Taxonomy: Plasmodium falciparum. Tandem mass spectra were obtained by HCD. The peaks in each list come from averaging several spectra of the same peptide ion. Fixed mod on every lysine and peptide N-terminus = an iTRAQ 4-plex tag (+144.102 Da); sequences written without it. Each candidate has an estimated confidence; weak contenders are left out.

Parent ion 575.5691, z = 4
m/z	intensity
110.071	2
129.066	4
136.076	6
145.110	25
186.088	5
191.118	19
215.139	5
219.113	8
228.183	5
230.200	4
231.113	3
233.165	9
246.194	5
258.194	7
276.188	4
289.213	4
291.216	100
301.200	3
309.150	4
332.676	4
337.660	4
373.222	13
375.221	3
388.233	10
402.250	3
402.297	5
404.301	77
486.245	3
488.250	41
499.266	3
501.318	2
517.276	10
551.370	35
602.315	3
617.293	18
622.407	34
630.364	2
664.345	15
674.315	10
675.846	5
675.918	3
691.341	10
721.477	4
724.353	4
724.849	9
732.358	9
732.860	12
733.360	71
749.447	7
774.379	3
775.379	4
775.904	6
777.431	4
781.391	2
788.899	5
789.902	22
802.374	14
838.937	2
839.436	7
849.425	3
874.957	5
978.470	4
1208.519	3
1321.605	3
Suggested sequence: IDDEGQFEKDLVAFLK
Confidence in the match: secure
Molecular formula: C97[13C]9H167N22[15N]3O31
Theoretical neutral mass: 2298.2473 Da
Matched intensity: 82%
Backbone bonds with an ion: 14 of 15
Peak assignments:
  145.110 tag ion
  186.088 internal GQ
  191.118 internal AF-CO
  219.113 internal AF
  230.200 a1
  258.194 b1
  276.188 y3++
  291.216 y1
  373.222 b2
  388.233 internal KD
  402.250 internal EK
  404.301 y2
  488.250 b3
  499.266 internal EKD-H2O
  501.318 internal KDL
  517.276 internal EKD
  551.370 y3
  617.293 b4
  622.407 y4
  630.364 internal EKDL
  664.345 internal FEKD
  674.315 b5
  675.846 b9++
  675.918 y9++
  721.477 y5
  724.353 b10-H2O++
  724.849 b10-NH3++
  733.360 b10++
  749.447 y10++
  774.379 a6
  781.391 b11-NH3++
  789.902 b11++
  802.374 b6
  839.436 b12++
  874.957 b13++